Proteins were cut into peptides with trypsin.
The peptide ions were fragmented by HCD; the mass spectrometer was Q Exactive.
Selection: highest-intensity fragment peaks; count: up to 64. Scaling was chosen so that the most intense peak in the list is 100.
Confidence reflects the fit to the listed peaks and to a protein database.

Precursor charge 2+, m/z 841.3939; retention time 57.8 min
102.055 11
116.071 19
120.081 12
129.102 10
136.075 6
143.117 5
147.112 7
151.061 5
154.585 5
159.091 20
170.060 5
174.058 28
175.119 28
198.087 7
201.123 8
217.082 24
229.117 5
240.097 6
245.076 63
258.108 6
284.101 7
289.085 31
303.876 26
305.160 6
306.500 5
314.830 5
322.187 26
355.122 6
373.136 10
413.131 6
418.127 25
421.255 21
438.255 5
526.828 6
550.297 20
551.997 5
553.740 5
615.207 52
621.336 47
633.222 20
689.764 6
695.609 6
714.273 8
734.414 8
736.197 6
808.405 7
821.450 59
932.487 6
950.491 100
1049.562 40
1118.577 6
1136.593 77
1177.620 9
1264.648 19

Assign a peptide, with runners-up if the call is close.
[Acetyl]-MDEQSVESIAEVFR (99%)

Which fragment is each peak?
102.055: immonium E; 120.081: immonium F; 174.058: b(1); 175.119: y(1); 201.123: SI internal; 217.082: ES internal; 229.117: VE internal; 240.097: EQ-H2O internal; 245.076: DE internal; 258.108: EQ internal; 289.085: b(2); 305.160: y(2)-NH3; 322.187: y(2); 355.122: DEQ-H2O internal; 373.136: DEQ internal; 418.127: b(3); 421.255: y(3); 550.297: y(4); 615.207: b(5)-H2O; 621.336: y(5); 633.222: b(5); 714.273: b(6)-H2O; 734.414: y(6); 821.450: y(7); 932.487: y(8)-H2O; 950.491: y(8); 1049.562: y(9); 1118.577: y(10)-H2O; 1136.593: y(10); 1264.648: y(11)